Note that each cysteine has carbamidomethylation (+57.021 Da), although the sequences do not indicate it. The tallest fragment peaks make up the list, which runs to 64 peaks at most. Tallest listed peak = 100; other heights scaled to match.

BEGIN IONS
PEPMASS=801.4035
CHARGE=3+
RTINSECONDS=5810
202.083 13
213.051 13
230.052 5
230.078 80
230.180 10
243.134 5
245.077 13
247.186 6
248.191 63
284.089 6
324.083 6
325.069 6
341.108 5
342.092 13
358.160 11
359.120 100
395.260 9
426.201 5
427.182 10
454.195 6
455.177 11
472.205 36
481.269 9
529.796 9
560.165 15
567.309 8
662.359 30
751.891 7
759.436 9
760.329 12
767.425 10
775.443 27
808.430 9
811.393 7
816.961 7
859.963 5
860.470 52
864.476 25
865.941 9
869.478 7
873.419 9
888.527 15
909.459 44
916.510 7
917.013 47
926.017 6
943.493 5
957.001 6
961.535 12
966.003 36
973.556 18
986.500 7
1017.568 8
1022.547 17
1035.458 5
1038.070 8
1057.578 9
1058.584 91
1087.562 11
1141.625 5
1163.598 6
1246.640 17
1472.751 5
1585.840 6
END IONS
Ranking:
#1 NDELLSDLTR(+6)T(ph)PPPPSSTFPK(+4) | about even, 55%
#2 NDELLSDLT(ph)R(+6)TPPPPSSTFPK(+4) | about even, 45%
Source protein: Pleckstrin homology-like domain family B member 2 (PHLDB2, Q86SQ0)
Residues: 540-560
Protein's organism: Homo sapiens
Measured neutral mass: 2401.189 Da
Ions assigned under the best match: {"202.08": "a2", "213.05": "b2-NH3", "230.08": "b2", "230.18": "y2-H2O", "243.13": "int. EL", "245.08": "int. DE", "248.19": "y2", "341.11": "b3-H2O", "342.09": "b3-NH3", "358.16": "int. DEL", "359.12": "b3", "395.26": "y3", "454.20": "b4-H2O", "455.18": "b4-NH3", "472.21": "b4", "481.27": "y9++", "529.80": "y10++", "751.89": "y13++", "759.44": "y14-H3PO4++", "767.43": "y7", "808.43": "y14++", "816.96": "y15-H3PO4++", "860.47": "y16-H3PO4++", "864.48": "y8", "865.94": "y15++", "909.46": "y16++", "917.01": "y17-H3PO4++", "957.00": "y17-H2O++", "961.54": "y9", "966.00": "y17++", "973.56": "y18-H3PO4++", "1022.55": "y18++", "1038.07": "y19-H3PO4++", "1058.58": "y10", "1141.63": "y11-H3PO4", "1163.60": "b10", "1246.64": "b11-H3PO4"}

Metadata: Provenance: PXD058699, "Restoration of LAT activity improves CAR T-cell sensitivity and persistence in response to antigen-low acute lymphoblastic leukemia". The material is from Homo sapiens. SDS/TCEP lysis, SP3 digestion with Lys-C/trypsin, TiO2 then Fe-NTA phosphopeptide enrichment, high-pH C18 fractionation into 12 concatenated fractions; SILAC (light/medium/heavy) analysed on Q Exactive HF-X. Conditions of this sample: strain: Jurkat (CD22BBz CAR clone) co-incubated with NALM6; material: cells; time: 15 min co-incubation; extract: phosphopeptides (TiO2 and Fe-NTA enrichment); fraction: high pH fraction 6. The digesting enzyme was trypsin. Mass spectrometer Q Exactive HF-X, fragmentation HCD.